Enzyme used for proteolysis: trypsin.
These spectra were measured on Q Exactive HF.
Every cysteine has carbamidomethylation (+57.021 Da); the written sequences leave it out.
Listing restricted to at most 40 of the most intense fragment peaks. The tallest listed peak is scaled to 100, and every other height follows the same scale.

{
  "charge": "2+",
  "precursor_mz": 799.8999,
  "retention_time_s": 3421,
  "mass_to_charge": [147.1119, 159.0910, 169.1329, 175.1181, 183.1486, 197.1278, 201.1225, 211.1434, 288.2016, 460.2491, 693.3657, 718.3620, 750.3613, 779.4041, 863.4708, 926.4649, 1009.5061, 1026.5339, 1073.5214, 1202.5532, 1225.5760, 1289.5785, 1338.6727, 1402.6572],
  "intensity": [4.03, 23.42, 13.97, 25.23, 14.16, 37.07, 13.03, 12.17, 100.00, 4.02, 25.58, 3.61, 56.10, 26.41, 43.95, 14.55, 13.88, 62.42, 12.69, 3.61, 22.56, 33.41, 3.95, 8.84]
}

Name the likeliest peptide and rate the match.
VPLSEM[Oxidation]FGYVGDLR
Confidence in the match: 99%

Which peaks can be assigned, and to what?
175.1181 → y1
288.2016 → y2
460.2491 → y4
779.4041 → y7
926.4649 → y8
1202.5532 → y10
1289.5785 → y11
1402.6572 → y12
750.3613 → y13++
197.1278 → b2
1009.5061 → y9-CH4SO
1225.5760 → y11-CH4SO
1338.6727 → y12-CH4SO
718.3620 → y13-CH4SO++
169.1329 → a2
183.1486 → int PL-CO
201.1225 → int LS
211.1434 → int PL

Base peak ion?
m/z 288.2016 is y2: the last 2 residues (LR), charge 1+.

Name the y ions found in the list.
y1, y2, y4, y7, y8, y10, y11, y12 and y13.

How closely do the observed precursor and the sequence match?
Theoretical m/z = 799.8978, thus error = +2.6 ppm.